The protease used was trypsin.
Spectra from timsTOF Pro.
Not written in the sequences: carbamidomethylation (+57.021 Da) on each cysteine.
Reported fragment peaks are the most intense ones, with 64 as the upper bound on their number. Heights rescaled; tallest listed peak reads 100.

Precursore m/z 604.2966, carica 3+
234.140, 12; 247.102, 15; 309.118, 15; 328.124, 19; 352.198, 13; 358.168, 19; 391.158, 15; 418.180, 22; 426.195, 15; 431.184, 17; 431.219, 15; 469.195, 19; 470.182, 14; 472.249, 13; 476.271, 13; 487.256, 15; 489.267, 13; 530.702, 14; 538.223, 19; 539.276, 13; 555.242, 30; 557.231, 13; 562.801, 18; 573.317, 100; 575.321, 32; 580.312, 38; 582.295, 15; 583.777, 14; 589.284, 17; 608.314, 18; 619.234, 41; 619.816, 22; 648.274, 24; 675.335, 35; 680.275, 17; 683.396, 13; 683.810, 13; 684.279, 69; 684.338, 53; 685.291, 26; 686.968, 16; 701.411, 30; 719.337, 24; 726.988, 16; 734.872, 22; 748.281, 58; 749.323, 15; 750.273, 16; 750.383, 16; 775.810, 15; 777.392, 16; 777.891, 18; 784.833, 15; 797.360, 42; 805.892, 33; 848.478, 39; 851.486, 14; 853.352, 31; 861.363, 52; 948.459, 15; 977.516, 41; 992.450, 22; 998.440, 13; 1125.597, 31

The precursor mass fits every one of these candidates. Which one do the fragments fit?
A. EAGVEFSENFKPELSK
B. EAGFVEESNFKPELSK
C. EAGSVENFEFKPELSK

Selected: C, EAGSVENFEFKPELSK.

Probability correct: 99%
Fragment matches:
- 234.14: y2
- 476.27: y4
- 573.32: y5
- 701.41: y6
- 848.48: y7
- 977.52: y8
- 489.27: y8^2+
- 562.80: y9^2+
- 619.82: y10^2+
- 684.34: y11^2+
- 777.39: y13^2+
- 805.89: y14^2+
- 683.40: y6-H2O
- 675.34: y11-H2O^2+
- 426.20: b5-H2O
- 555.24: b6-H2O
- 391.16: int(ENF)
- 538.22: int(NFEF)
- 777.89: y13^2+ isotope